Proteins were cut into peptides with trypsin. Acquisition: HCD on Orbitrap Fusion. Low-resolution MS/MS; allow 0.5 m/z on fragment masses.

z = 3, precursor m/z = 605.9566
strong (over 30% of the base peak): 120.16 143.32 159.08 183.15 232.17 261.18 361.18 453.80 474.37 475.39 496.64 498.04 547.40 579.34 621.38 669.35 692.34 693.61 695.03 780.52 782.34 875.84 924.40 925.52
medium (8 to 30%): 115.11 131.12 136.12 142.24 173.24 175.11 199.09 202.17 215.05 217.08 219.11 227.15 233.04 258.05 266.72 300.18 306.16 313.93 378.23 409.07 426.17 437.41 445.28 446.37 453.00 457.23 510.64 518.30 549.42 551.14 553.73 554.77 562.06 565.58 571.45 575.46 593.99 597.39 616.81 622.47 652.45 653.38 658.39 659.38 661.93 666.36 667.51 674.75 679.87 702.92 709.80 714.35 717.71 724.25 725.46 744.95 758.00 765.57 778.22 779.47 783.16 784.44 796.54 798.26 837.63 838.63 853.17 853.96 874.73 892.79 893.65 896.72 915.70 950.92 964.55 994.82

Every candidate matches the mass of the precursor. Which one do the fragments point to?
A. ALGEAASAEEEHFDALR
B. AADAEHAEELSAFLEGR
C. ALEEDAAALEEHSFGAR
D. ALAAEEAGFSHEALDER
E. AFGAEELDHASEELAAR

B
The matched b and y ions number 5 for A, 16 for B, 4 for C, 4 for D and 5 for E.

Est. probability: 99%
Fragment matches:
  175.11 y1+
  232.17 y2+
  361.18 y3+
  474.37 y4+
  621.38 y5+
  692.34 y6+
  779.47 y7+
  679.87 y12++
  496.64 y13+++
  837.63 y15++
  258.05 b3+
  666.36 b7+
  924.40 b9+
  457.23 y4-NH3+
  115.11 a2+
  453.80 y12+++ or b9-H2O++
  120.16 F immonium
  622.47 y5+ M+1